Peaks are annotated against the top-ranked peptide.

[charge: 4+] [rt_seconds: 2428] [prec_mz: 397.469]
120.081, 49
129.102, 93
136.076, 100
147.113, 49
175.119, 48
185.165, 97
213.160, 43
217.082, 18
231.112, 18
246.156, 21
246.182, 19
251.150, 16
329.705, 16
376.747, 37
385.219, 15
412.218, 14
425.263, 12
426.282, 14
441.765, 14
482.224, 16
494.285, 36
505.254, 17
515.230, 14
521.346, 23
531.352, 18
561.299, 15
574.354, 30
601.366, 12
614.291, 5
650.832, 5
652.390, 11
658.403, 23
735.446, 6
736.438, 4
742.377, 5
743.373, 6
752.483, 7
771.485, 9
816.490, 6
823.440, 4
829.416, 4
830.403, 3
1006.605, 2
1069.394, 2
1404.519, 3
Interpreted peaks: {"y1": 147.113, "y2": 246.182, "y4": 521.346, "y5": 658.403, "y5^2+": 329.705, "y6": 771.485, "y8^2+": 494.285, "b2": 213.160, "y1-H2O": 129.102, "y7-H2O^2+": 441.765, "y11-NH3^2+": 650.832, "a2": 185.165, "imm F": 120.081}
Best hit: VIGQDSSEIHFKVK
Estimated confidence: 0.99
Chemical formula: C71H115N19O22; Theoretical neutral mass: 1585.8464 Da; Bond coverage: 7 of 13; Taxon: Mus musculus; Residues whose order the peaks leave open: V1-I2, G3-S6, S7-E8, F11-K12

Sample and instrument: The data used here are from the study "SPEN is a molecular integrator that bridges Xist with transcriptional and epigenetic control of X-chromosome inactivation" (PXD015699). The origin of the sample is Mus musculus. Recorded for this sample: material: nuclear extract; extract: GFP-trap immunoprecipitate. Digestion: trypsin. The instrument in this experiment was Q Exactive HF-X; ions were fragmented by HCD.